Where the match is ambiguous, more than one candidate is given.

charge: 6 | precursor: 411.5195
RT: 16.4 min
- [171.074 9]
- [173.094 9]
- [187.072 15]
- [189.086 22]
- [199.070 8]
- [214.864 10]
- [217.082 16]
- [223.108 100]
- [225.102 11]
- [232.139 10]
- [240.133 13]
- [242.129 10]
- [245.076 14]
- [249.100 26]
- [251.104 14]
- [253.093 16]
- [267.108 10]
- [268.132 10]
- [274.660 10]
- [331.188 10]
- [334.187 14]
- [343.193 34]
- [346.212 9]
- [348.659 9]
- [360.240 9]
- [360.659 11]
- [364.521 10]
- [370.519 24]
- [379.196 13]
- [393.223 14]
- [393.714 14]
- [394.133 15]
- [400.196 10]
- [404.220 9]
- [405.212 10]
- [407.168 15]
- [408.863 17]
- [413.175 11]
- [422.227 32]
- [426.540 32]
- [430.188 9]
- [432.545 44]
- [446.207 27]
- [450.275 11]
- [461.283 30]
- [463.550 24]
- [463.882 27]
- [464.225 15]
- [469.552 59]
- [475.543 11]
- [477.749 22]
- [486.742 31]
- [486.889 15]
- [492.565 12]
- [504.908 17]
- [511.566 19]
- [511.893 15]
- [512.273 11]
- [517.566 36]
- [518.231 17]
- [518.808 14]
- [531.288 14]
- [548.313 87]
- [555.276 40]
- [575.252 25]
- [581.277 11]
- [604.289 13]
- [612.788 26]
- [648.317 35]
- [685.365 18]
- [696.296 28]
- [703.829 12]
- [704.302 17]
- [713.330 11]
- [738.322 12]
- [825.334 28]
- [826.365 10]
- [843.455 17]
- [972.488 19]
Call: SYKMADEAGSEADHEGTHSTKRG, 0.99
Molecular formula: C99H154N32O40S | Precursor error: +0.5 ppm | Cleavages seen: 17 of 22 | From protein: Fibrinogen alpha chain (FGA, P02671) | Species: Homo sapiens | Precursor neutral mass: 2463.073 Da | Residues the ladder does not order: S1-Y2, M4-A5, A8-S10, R22-G23
Fragment matches:
  171.074 int. ST-H2O
  187.072 int. AD
  189.086 int. ST
  199.070 int. SE-H2O
  217.082 int. SE
  223.108 a2
  225.102 int. HS
  232.139 y2
  245.076 int. DE
  249.100 int. HE-H2O
  251.104 b2
  253.093 int. DH
  267.108 int. HE
  274.660 y5++
  334.187 y6-H2O++
  343.193 y6++
  348.659 b6++
  360.240 y3
  370.519 y10+++
  379.196 b3
  393.714 y7++
  408.863 y11+++
  413.175 b7++
  422.227 y8++
  432.545 y12+++
  446.207 int. KMAD
  461.283 y4
  475.543 y13+++
  477.749 y9-H2O++
  486.742 y9++
  531.288 y5-NH3
  548.313 y5
  555.276 y10++
  581.277 b5
  604.289 y11-NH3++
  612.788 y11++
  648.317 y12++
  685.365 y6
  696.296 b6
  703.829 y13-H2O++
  704.302 y13-NH3++
  825.334 b7
  843.455 y8
  972.488 y9

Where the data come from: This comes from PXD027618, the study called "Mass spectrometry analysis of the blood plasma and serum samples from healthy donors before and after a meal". Sample organism: Homo sapiens. The sample: material: blood serum; clinical group: healthy; extract: endogenous peptides (below 10 kDa ultrafiltrate, C18 desalted). Was there a digestion step? No, the peptides were measured without protease treatment. Mass spectrometer: Q Exactive HF.